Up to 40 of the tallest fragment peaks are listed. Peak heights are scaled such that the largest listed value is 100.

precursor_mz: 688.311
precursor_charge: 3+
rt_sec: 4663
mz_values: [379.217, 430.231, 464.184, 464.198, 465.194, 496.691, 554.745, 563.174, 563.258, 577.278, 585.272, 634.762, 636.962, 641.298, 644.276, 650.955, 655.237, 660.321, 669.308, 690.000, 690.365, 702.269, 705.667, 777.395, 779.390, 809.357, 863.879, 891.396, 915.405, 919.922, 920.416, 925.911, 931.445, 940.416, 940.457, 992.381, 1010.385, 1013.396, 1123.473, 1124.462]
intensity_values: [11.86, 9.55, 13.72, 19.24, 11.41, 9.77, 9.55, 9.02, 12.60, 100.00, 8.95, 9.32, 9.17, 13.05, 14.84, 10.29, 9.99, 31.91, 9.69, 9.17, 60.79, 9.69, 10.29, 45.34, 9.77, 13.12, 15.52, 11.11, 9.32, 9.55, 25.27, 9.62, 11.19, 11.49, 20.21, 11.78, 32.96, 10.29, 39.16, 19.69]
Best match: SDAYDHYSAIYSLLC(pam)DR, 90%
PTMs: propionamide on C15 | Calculated monoisotopic mass: 2061.9102 Da | Intensity explained: 48% | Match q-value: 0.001 | Protein: Serine/threonine-protein kinase SIK3 (SIK3, Q9Y2K2) | Protein's organism: Homo sapiens | Precursor neutral mass: 2061.911 Da | Order taken from the database: S1-A9, C15-R17
Identified fragments: 464.198 [y3] | 577.278 [y4] | 690.365 [y5] | 777.395 [y6] | 940.457 [y7] | 1010.385 [b9] | 1123.473 [b10] | 992.381 [b9-18] | 496.691 [b9-18^2] | 634.762 [b11-18^2]

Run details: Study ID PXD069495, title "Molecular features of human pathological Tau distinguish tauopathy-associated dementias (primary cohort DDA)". Derived from Homo sapiens. Conditions of this sample: material: cerebral cortex; clinical group: chronic traumatic encephalopathy; extract: sarkosyl-insoluble fraction. The sample was digested using trypsin. Source instrument: timsTOF Pro.